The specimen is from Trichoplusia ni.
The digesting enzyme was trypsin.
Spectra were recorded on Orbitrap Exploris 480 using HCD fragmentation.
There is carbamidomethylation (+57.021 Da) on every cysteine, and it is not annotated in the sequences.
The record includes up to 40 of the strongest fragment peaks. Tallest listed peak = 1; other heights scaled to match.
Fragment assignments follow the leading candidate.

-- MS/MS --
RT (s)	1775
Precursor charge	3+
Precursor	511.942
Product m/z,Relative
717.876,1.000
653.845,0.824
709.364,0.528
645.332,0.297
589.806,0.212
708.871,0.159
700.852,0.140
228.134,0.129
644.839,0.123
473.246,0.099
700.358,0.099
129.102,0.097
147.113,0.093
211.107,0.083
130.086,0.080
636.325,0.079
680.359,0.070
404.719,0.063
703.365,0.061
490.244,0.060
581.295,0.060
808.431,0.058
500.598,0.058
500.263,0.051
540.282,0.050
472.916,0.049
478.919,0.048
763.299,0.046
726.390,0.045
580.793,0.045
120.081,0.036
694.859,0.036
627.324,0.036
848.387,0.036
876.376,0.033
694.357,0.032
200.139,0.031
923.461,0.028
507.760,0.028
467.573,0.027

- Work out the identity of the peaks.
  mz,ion
147.113,y1
808.431,y6
404.719,y6++
923.461,y7
540.282,y8++
653.845,y10++
717.876,y11++
478.919,y11+++
228.134,b2
726.390,b6
694.357,b11++
129.102,y1-H2O
130.086,y1-NH3
644.839,y10-H2O++
645.332,y10-NH3++
708.871,y11-H2O++
211.107,b2-NH3
709.364,b6-NH3
200.139,a2
120.081,imm. F
694.859,b11++ isotope

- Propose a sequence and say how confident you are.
  VQQVRDFTRQEK
Conf.: 99%
Other possibilities: none in contention